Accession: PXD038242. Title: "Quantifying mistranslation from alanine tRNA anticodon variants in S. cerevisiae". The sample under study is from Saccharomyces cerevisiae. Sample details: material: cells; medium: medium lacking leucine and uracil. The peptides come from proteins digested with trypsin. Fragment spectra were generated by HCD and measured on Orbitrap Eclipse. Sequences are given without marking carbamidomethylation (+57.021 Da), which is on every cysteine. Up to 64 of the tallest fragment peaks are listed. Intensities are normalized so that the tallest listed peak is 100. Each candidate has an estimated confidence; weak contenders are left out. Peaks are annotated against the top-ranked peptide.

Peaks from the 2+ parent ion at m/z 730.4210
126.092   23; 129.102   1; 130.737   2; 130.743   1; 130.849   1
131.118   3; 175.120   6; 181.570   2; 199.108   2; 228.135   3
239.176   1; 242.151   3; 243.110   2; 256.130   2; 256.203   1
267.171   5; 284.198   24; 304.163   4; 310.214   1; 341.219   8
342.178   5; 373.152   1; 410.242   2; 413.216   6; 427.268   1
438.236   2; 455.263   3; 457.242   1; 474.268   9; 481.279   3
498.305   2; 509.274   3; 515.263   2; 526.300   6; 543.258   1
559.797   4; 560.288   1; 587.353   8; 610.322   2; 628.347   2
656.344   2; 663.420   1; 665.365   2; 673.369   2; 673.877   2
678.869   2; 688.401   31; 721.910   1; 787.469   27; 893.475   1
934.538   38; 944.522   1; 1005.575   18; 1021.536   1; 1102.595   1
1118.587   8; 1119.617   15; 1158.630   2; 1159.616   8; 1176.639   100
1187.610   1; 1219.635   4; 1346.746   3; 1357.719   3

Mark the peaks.
y10 at 1176.64, y7 at 934.54, y5 at 688.40, y6 at 787.47, b2 at 284.20, imm(K(ac)-NH3) at 126.09, y8 at 1005.58, y9 at 1119.62, y3 at 474.27, y10-NH3 at 1159.62, b3 at 341.22, y4 at 587.35, y1 at 175.12, internal-K[Acetyl]GNA at 413.22, b5 at 526.30, internal-K[Acetyl]GN at 342.18, b2-NH3 at 267.17, y2 at 304.16, internal-K[Acetyl]G at 228.14, b5-NH3 at 509.27, b4 at 455.26, y11 at 1346.75, b4-NH3 at 438.24, y11²⁺ at 673.88, b6-NH3 at 656.34, y11-NH3²⁺ at 665.37, y10-H2O at 1158.63, a5 at 498.31, internal-GNA at 243.11, b6 at 673.37, y3-NH3 at 457.24, precursor-NH3²⁺ at 721.91, y9-NH3 at 1102.60, a4 at 427.27, a2 at 256.20

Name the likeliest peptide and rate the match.
1) LK[Acetyl]GNAFVTLK[Acetyl]ER (0.90)

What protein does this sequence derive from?
Eukaryotic translation initiation factor 4B (TIF3, P34167), residues 146 to 157.

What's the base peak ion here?
At m/z 1176.639 the ion is y10, which denotes the last 10 residues (GNAFVTLKER), charge 1+.